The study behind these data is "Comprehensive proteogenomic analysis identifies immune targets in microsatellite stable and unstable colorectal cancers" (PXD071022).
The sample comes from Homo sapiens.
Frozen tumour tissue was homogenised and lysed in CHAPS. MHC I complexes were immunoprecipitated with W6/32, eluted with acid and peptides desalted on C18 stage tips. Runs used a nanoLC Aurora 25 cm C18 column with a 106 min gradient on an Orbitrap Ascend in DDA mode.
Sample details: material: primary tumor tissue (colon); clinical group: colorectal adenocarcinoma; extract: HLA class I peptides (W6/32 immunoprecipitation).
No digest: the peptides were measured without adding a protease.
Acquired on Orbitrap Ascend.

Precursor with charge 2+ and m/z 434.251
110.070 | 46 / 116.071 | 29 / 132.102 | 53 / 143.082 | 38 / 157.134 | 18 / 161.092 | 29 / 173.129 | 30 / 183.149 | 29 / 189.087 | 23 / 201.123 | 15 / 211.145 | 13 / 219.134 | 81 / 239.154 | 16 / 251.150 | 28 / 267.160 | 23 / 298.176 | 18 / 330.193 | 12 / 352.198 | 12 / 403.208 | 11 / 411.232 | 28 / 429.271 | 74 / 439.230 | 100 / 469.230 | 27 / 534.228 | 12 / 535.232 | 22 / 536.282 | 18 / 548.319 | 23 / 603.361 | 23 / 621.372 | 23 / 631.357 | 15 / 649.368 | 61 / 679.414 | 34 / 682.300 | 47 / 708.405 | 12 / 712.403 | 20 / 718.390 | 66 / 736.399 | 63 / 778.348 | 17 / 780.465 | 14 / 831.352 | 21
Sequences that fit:
  STIHPLSL	99%
Molecular formula: C39H66N10O12
Monoisotopic mass: 866.4862 Da
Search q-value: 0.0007
From protein: Adhesion G protein-coupled receptor F5 (ADGRF5, Q8IZF2)
Observed mass: 866.487 Da
Marked peaks: 132.10 y(1)+, 219.13 y(2)+, 429.27 y(4)+, 679.41 y(6)+, 780.47 y(7)+, 189.09 b(2)+, 439.23 b(4)+, 536.28 b(5)+, 649.37 b(6)+, 736.40 b(7)+, 201.12 y(2)-H2O+, 548.32 y(5)-H2O+, 631.36 b(6)-H2O+, 718.39 b(7)-H2O+, 161.09 a(2)+, 621.37 a(6)+, 708.41 a(7)+, 183.15 int. PL-CO, 211.15 int. PL, 251.15 int. IH, 298.18 int. PLS, 352.20 int. TIH, 110.07 immonium H